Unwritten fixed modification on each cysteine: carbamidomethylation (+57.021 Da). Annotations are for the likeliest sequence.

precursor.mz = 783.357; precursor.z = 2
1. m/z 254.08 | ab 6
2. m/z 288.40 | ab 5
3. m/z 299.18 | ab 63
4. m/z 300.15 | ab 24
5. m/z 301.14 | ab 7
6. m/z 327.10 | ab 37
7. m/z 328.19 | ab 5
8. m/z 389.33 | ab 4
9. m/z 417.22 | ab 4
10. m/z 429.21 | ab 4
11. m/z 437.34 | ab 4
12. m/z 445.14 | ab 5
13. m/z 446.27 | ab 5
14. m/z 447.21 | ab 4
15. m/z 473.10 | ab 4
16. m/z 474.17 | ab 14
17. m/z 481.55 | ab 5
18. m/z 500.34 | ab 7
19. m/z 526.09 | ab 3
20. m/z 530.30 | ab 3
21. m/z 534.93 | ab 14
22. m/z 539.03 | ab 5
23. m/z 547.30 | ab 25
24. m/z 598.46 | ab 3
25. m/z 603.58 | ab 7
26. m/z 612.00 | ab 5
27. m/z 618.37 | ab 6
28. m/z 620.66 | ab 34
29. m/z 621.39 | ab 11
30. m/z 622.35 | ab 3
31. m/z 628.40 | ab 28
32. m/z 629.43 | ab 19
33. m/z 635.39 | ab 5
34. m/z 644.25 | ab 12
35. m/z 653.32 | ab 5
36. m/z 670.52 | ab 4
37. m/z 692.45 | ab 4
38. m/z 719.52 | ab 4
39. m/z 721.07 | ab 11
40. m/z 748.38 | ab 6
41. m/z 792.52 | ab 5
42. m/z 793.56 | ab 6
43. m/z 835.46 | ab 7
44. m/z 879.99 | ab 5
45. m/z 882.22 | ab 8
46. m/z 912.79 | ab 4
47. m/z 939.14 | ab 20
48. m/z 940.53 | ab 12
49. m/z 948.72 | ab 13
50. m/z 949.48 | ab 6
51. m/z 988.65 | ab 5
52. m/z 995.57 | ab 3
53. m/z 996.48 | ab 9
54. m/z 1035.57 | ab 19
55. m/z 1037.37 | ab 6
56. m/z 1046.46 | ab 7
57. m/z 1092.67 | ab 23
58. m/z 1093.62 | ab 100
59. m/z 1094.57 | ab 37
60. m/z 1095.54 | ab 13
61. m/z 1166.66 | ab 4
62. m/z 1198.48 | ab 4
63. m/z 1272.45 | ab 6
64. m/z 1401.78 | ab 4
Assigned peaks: {"288.40": "y2", "299.18": "a2", "327.10": "b2", "417.22": "y3", "446.27": "a3", "474.17": "b3", "620.66": "y10++", "628.40": "y5 or b5", "995.57": "y8", "1035.57": "b8", "1092.67": "y9"}
Rank 1: M(+31.99)YFPGYFPNELR
How sure: very likely
Modifications: dioxidation on M1; Share of listed intensity explained: 31%; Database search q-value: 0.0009; Neutral mass: 1564.699 Da

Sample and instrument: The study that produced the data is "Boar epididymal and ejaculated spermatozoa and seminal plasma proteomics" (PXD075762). Sample source (organism): Sus scrofa domesticus. Sample conditions: strain: Pietrain; material: ejaculated spermatozoa; health: mature fertile; fraction: gel band 16; extract: SDS extraction, SDS-PAGE in-gel tryptic digest. Enzyme: trypsin. Note that the data were acquired on LTQ Orbitrap Velos with CID fragmentation. Fragment masses are of low resolution, good to about 0.5 m/z.